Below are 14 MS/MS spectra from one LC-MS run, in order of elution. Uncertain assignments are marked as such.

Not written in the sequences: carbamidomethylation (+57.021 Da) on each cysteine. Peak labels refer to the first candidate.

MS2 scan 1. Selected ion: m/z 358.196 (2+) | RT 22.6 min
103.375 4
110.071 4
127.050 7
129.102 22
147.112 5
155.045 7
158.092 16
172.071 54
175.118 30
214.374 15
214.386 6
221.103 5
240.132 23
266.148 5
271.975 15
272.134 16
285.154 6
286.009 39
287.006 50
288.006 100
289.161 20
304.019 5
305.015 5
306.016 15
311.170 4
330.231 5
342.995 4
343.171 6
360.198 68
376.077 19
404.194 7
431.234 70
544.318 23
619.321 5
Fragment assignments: 175.118 [y1]; 289.161 [y3]; 360.198 [y4]; 431.234 [y5]; 544.318 [y6]; 172.071 [b2]; 285.154 [b3]; 158.092 [y1-NH3]; 272.134 [y3-NH3]; 343.171 [y4-NH3]; 155.045 [b2-NH3]
Best hit: GNLAAGGR, 85%; else none of these, 15%
Elemental formula: C28H50N12O10; Stretches of unproven order: G1-N2

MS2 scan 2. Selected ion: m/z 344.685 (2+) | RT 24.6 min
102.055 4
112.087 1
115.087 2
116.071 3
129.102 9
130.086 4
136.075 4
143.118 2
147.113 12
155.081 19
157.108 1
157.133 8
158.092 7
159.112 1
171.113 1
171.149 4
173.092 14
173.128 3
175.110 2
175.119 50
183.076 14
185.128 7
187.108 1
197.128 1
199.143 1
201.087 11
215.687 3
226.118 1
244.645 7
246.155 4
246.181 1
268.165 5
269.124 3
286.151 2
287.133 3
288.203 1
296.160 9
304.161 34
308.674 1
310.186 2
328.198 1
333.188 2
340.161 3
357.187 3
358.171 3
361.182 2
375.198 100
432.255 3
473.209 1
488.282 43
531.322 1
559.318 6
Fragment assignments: -
Best hit: unassigned

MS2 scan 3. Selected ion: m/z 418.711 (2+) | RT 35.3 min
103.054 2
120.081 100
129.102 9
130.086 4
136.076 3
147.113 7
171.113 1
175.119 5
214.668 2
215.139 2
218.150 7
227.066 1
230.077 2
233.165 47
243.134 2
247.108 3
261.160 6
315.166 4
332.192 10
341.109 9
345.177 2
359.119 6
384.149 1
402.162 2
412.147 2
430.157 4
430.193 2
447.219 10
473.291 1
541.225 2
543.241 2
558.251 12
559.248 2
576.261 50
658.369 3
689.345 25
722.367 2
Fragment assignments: 147.113 [y1]; 218.150 [y2]; 332.192 [y3]; 447.219 [y4]; 576.261 [y5]; 689.345 [y6]; 345.177 [y6++]; 261.160 [b2]; 129.102 [y1-H2O]; 130.086 [y1-NH3]; 315.166 [y3-NH3]; 430.193 [y4-NH3]; 558.251 [y5-H2O]; 233.165 [a2]; 215.139 [internal LE-CO]; 230.077 [internal DN]; 243.134 [internal LE]; 341.109 [internal EDN-H2O]; 359.119 [internal EDN]; 430.157 [internal EDNA]; 120.081 [Imm-F]
Best hit: FLEDNAK, 95%
Elemental formula: C37H57N9O13; Stretches of unproven order: none

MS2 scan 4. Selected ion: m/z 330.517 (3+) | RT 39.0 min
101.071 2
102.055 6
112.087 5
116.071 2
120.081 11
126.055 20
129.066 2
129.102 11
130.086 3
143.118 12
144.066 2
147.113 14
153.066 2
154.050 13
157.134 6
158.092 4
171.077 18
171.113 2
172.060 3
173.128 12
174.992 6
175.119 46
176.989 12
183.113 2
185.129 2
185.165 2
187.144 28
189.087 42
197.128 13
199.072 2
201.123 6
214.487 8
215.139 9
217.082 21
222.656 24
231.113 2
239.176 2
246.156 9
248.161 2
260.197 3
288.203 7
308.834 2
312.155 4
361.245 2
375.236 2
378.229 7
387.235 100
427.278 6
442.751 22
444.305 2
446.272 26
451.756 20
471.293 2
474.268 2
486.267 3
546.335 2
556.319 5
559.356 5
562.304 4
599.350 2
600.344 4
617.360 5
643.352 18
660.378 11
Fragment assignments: -
Best hit: no reliable match

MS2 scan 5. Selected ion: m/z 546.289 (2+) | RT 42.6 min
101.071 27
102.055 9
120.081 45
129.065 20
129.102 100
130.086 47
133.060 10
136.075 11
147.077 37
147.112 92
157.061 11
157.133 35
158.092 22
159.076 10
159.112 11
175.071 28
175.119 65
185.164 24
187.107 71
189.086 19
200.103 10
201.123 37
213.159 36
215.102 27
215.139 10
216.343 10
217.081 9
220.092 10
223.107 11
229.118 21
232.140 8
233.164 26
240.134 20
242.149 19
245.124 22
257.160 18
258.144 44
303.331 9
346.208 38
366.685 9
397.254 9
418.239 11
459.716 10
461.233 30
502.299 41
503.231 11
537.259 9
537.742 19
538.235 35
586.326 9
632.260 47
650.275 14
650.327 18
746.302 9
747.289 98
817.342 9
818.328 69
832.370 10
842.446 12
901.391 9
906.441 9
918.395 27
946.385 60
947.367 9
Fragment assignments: -
Best hit: no reliable match

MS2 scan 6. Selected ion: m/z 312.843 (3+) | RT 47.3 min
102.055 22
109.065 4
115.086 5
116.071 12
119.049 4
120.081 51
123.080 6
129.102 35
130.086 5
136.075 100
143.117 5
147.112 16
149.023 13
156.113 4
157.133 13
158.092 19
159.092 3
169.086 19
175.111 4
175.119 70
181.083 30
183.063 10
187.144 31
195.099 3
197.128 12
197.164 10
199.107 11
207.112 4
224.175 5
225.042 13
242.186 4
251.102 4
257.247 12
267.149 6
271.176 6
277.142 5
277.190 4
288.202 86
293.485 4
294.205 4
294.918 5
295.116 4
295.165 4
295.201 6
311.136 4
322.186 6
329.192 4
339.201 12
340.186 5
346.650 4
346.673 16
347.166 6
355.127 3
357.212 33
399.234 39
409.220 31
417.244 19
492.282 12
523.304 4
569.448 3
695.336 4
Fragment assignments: 175.119 [y1]; 288.202 [y2]; 417.244 [y3]; 695.336 [y5]; 242.186 [b2]; 357.212 [b3]; 158.092 [y1-NH3]; 271.176 [y2-NH3]; 399.234 [y3-H2O]; 224.175 [b2-H2O]; 339.201 [b3-H2O]; 340.186 [b3-NH3]; 102.055 [Imm-E]; 136.075 [Imm-Y]
Best hit: KLDYEIR, 90%
Elemental formula: C42H69N11O13; Stretches of unproven order: K1-L2

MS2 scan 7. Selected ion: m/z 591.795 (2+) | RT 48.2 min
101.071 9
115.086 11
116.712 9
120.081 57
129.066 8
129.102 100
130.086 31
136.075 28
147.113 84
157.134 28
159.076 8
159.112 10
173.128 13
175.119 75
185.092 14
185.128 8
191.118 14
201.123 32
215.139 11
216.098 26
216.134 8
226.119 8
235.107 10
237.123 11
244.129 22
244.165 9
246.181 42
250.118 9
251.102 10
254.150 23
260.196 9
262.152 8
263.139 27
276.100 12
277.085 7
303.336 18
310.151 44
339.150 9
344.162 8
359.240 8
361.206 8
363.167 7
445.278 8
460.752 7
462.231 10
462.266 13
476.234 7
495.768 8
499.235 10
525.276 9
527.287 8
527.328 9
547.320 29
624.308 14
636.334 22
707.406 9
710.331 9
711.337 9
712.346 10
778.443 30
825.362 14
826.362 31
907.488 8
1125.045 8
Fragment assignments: 147.113 [y1]; 246.181 [y2]; 445.278 [y4]; 707.406 [y6]; 778.443 [y7]; 907.488 [y8]; 129.066 [b2]; 276.100 [b3]; 129.102 [y1-H2O]; 130.086 [y1-NH3]; 101.071 [a2]; 462.231 [internal AYVQ]; 136.075 [Imm-Y]
Best hit: GAM[Oxidation]EAYVQAVK, 95%
Elemental formula: C51H83N13O17S; Stretches of unproven order: G1-A2, Y6-V7, Q8-A9

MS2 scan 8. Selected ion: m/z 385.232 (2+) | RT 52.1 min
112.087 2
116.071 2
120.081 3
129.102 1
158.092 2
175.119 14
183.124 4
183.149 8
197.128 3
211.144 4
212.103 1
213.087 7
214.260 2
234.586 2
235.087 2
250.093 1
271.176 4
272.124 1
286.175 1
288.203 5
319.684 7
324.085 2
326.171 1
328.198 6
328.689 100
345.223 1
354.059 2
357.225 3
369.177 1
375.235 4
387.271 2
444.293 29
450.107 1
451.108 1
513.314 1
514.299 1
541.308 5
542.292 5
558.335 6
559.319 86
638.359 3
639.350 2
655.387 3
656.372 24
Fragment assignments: 175.119 [y1]; 288.203 [y2]; 387.271 [y3]; 444.293 [y4]; 559.319 [y5]; 656.372 [y6]; 328.689 [y6++]; 211.144 [b2]; 326.171 [b3]; 158.092 [y1-NH3]; 271.176 [y2-NH3]; 541.308 [y5-H2O]; 542.292 [y5-NH3]; 638.359 [y6-H2O]; 639.350 [y6-NH3]; 319.684 [y6-H2O++]; 183.149 [a2]; 213.087 [internal PD]; 272.124 [internal DGV]; 369.177 [internal PDGV]; 112.087 [Imm-R-NH3]
Best hit: LPDGVLR, 90%
Elemental formula: C34H60N10O10; Stretches of unproven order: none

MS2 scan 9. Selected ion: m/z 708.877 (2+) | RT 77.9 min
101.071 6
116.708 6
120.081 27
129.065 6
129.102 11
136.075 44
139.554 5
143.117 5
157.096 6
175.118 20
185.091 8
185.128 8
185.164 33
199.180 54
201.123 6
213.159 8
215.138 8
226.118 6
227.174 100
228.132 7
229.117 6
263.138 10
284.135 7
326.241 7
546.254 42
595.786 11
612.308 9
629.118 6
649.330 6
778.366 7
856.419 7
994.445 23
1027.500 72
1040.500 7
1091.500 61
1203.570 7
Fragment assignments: 175.118 [y1]; 649.330 [y5]; 778.366 [y6]; 994.445 [y8]; 1091.500 [y9]; 546.254 [y9++]; 595.786 [y10++]; 227.174 [b2]; 326.241 [b3]; 1027.500 [y9-CH4SO]; 199.180 [a2]; 157.096 [internal PS-CO]; 185.091 [internal PS]; 185.164 [internal LV-CO]; 201.123 [internal EV-CO]; 213.159 [internal LV]; 229.117 [internal EV]
Best hit: ILVPSEEVVEM[Oxidation]R, 70%; else none of these, 30%

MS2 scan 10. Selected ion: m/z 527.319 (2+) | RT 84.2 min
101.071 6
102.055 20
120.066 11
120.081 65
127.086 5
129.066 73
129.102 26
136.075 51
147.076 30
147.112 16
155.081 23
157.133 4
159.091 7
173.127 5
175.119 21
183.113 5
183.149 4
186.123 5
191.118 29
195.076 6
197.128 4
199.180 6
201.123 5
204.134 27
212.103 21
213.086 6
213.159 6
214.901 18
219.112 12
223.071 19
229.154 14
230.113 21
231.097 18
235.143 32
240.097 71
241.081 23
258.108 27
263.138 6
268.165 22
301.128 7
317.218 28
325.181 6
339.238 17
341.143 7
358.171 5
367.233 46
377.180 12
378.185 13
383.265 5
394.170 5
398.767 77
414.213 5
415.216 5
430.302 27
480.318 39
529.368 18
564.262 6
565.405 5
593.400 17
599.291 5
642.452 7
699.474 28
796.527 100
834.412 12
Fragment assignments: 147.112 [y1]; 204.134 [y2]; 317.218 [y3]; 430.302 [y4]; 529.368 [y5]; 642.452 [y6]; 699.474 [y7]; 796.527 [y8]; 398.767 [y8++]; 258.108 [b2]; 129.102 [y1-H2O]; 186.123 [y2-H2O]; 240.097 [b2-H2O]; 241.081 [b2-NH3]; 394.170 [b4-H2O]; 102.055 [a1]; 230.113 [a2]; 268.165 [internal PGL]; 367.233 [internal PGLV]; 383.265 [internal GLVI]; 480.318 [internal PGLVI]; 593.400 [internal PGLVIL]; 101.071 [Imm-Q]
Best hit: EQPGLVILGK, 99%
Elemental formula: C48H84N12O14; Stretches of unproven order: E1-Q2

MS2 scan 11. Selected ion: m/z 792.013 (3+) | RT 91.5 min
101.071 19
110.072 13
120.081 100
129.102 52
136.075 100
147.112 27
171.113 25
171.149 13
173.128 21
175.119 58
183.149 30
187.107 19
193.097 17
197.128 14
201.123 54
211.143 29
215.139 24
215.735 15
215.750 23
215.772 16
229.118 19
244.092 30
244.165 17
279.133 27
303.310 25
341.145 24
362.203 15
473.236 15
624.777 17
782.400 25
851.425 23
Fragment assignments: -
Best hit: no peptide assigned

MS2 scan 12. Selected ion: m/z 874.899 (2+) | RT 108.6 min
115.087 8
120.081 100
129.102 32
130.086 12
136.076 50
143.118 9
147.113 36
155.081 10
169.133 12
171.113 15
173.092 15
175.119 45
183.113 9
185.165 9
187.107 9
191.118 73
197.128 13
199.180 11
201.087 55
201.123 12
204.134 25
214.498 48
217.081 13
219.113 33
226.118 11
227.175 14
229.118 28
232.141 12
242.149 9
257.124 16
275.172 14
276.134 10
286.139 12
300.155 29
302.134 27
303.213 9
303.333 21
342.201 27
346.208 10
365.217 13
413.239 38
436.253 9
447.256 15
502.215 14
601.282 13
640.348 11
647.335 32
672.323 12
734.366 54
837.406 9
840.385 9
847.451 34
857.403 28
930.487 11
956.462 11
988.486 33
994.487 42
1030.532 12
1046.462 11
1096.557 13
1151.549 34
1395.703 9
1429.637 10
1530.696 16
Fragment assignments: 147.113 [y1]; 365.217 [y3]; 436.253 [y4]; 640.348 [y6]; 988.486 [y9]; 1151.549 [y10]; 1429.637 [y12]; 1530.696 [y13]; 219.113 [b2]; 129.102 [y1-H2O]; 130.086 [y1-NH3]; 201.123 [y2-NH3]; 191.118 [a2]; 276.134 [internal GFA]; 120.081 [Imm-F]; 136.076 [Imm-Y]
Best hit: AFTDYYSNFGFAFAK, 85%; else none of these, 15%
Elemental formula: C86H109N17O23; Stretches of unproven order: A1-F2, D4-Y5, S7-F9, G10-F11, F13-A14

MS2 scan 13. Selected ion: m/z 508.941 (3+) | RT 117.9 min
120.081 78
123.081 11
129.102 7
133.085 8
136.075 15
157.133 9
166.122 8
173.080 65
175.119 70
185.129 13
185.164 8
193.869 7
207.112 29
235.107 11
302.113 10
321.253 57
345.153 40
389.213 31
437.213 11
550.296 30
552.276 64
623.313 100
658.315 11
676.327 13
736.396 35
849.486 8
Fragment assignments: 175.119 [y1]; 389.213 [y3]; 552.276 [y4]; 623.313 [y5]; 736.396 [y6]; 849.486 [y7]; 676.327 [b7]; 658.315 [b7-H2O]; 157.133 [internal AL-CO]; 185.129 [internal AL]; 207.112 [internal SF-CO]; 235.107 [internal SF]; 120.081 [Imm-F]; 136.075 [Imm-Y]
Best hit: IGSFEAALLAYVDR, 90%
Elemental formula: C70H109N17O21; Stretches of unproven order: I1-A7, V12-D13

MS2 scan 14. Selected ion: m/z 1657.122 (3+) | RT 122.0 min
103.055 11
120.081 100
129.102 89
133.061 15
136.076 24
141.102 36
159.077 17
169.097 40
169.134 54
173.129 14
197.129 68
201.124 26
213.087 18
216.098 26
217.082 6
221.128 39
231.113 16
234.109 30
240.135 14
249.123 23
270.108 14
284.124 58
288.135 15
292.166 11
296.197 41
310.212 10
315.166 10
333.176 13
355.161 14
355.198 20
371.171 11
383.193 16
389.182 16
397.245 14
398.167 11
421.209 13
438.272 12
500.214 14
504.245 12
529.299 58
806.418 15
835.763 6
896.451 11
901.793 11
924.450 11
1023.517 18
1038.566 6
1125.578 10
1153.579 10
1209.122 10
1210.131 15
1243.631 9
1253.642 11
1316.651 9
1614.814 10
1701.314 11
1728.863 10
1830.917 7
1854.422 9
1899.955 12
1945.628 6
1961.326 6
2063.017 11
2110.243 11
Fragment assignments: -
Best hit: no reliable match

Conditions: The digestion used trypsin. MS instrument: Q Exactive HF.